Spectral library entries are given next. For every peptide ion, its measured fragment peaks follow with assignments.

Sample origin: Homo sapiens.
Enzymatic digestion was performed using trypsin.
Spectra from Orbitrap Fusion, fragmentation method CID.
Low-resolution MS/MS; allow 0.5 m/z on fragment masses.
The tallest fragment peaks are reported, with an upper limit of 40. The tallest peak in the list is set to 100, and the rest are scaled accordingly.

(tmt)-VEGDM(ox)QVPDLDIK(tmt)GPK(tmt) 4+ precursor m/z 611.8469
376.27=5% y1
389.22=4%
397.91=2%
439.38=4%
444.32=5%
453.32=17% b6++
454.08=3%
478.88=6%
481.05=34% y9+++
481.91=3%
488.87=19%
489.96=4%
501.16=2%
502.73=26% b7++
503.44=13%
529.39=2%
530.37=3% y3
558.37=3%
576.48=3%
577.44=3%
578.67=3%
579.91=7%
586.27=2%
589.91=2%
590.95=3%
593.45=5%
594.34=5%
595.51=5%
596.47=3%
599.68=7%
600.45=10%
602.59=6%
603.41=5%
605.46=5%
721.10=100% y9++
721.99=14%
905.38=8% b6
956.53=3%
1004.47=6% b7
1005.50=3% b7 isotope
Est. probability: 0.99

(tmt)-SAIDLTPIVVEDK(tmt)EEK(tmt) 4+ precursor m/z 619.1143
376.31=17% y1
415.73=17%
416.34=9%
433.33=13%
473.33=9% a3
474.26=6%
490.32=9%
496.28=7% y4++
505.30=8% y2
506.25=7%
521.06=8% b8++
548.93=100% y10+++
553.71=10%
554.41=8%
566.19=6%
570.27=18% b9++
571.06=10%
573.34=8%
584.09=19%
597.56=10%
598.68=11%
599.55=6%
602.20=7%
603.95=18%
605.01=12%
605.69=9%
608.09=14%
609.88=26%
610.67=11%
634.37=7% y3
661.74=6%
662.47=7%
668.04=20% y7++
683.94=13%
712.39=13%
717.73=15% y8++
731.62=6%
822.71=33% y10++
830.52=32% b6
831.49=7% b6 isotope
Est. probability: 0.99

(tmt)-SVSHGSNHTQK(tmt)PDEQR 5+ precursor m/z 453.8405
230.15=12%
294.31=11%
303.17=27% y2
320.79=11% b4++
322.61=12%
373.77=13%
401.94=24%
406.38=23%
410.72=10%
416.28=16% b2
422.02=17%
431.48=12%
432.37=33% y3
433.26=19%
434.26=10%
435.93=41%
436.83=24%
437.67=18%
438.89=24%
441.49=34%
442.40=17%
443.59=19%
444.67=45%
445.37=61%
446.92=100%
447.93=18%
487.31=32%
491.63=36%
501.48=13% y6++
503.28=17% b3
504.40=14%
518.43=15% b8++
524.06=15%
536.62=18%
537.47=11%
542.84=25%
556.50=36%
565.49=18% y7++
616.03=10% y8++
644.35=19% y5
Est. probability: 0.99

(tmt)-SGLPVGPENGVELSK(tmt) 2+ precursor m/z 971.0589
317.17=10% b1
374.12=18% b2
376.24=11% y1
459.30=33% a3
463.26=10% y2
487.33=71% b3
576.44=9% y3
584.28=9% b4
655.48=12% a5
683.50=37% b5
705.37=20% y4
719.23=13%
727.96=15% y12++
740.49=11% b6
805.21=91%
806.00=11%
861.66=12% y6
892.02=7%
938.47=9%
950.49=7%
953.39=14%
954.97=9%
957.36=19%
958.93=13%
962.15=34% prec-H2O++
975.59=7% y7
1080.60=12% b9
1201.72=21% y9
1207.14=15%
1235.88=7%
1236.76=8% b11
1258.68=55% y10
1259.72=17% y10 isotope
1365.74=10% b12
1454.81=100% y12
1455.84=19% y12 isotope
1478.90=13% b13
1565.88=7% b14
1783.01=12%
1784.10=8%
Est. probability: 0.99